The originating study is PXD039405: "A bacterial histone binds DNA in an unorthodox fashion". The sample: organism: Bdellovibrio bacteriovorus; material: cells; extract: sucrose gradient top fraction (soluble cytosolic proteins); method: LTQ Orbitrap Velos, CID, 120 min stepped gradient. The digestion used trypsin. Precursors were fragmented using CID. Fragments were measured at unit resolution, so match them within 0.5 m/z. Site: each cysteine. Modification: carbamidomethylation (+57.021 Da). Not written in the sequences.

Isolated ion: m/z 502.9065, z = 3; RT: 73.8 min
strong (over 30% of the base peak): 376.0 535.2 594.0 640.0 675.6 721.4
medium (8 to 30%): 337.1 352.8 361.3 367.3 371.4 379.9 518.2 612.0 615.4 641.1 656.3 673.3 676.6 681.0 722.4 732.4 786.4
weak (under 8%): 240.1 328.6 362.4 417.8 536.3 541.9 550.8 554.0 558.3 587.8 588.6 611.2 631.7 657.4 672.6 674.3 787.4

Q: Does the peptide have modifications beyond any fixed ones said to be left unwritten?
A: Negative.

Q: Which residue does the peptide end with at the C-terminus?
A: Residue: lysine (K).

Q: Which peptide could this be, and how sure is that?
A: TREGNDLWQEMK, confident

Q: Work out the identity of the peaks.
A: 721.4 is y5 | 535.2 is y4 | 361.3 is y5++ | 673.3 is b6 | 722.4 is y5 iso1 | 786.4 is b7 | 681.0 is b11++ | 518.2 is y4-NH3 | 615.4 is b10++ | 337.1 is b6++ | 417.8 is y6++ | 536.3 is y4 iso1 | 550.8 is b9++ | 541.9 is b9-H2O++ | 787.4 is b7 iso1 | 240.1 is b2-H2O | 674.3 is b6 iso1 | 558.3 is b5

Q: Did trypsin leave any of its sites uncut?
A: The enzyme failed to cut after R2, giving a count of 1.

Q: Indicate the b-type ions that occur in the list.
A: b5, b6, b7, b9, b10 and b11.